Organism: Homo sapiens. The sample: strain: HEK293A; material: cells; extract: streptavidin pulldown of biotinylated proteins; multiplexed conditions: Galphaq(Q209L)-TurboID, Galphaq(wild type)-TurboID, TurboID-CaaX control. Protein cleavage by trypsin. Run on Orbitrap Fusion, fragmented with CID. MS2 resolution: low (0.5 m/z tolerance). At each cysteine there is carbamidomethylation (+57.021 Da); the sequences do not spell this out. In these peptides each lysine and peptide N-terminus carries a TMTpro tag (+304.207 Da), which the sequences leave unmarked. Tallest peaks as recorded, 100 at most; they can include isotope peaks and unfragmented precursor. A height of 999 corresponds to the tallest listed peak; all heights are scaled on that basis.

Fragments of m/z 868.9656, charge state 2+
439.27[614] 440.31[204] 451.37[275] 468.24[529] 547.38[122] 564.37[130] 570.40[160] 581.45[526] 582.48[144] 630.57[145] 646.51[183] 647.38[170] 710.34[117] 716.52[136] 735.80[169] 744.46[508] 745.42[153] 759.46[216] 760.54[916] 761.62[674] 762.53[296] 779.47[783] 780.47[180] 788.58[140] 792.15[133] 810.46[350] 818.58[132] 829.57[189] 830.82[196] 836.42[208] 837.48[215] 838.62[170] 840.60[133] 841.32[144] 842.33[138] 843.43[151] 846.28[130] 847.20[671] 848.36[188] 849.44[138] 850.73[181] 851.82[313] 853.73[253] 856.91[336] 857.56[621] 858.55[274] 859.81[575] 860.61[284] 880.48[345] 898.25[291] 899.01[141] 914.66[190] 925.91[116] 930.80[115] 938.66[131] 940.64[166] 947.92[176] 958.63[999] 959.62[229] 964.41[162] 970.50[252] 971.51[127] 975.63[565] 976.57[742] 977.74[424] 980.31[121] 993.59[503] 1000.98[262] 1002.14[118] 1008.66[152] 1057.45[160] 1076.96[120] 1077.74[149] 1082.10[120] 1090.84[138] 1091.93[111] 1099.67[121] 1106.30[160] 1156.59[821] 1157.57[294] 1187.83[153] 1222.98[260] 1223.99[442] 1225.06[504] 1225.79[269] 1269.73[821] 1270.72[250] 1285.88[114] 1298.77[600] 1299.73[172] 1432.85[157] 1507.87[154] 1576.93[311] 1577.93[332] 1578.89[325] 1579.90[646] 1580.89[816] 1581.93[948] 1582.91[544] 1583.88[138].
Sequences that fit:
1) YLYLTPQDYTR - 99%
Modified residues: only the fixed ones
Matched intensity: 35%
Backbone bonds with an ion: 6 of 10
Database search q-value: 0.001
Protein: Acetyl-CoA carboxylase 2 (ACACB, O00763)
Location: 1861-1871
Species: Homo sapiens
Residues whose order the peaks leave open: P6-D8, Y9-R11
Fragment annotation:
439.27 y3
779.47 y6
880.48 y7
993.59 y8
1156.59 y9
1269.73 y10
468.24 b1
581.45 b2
744.46 b3
857.56 b4
958.63 b5
1298.77 b8
940.64 b5-H2O
716.52 a3
829.57 a4
859.81 parent-H2O²⁺
582.48 b2 isotope
745.42 b3 isotope
780.47 y6 isotope
858.55 b4 isotope
959.62 b5 isotope
1157.57 y9 isotope
1270.72 y10 isotope
1299.73 b8 isotope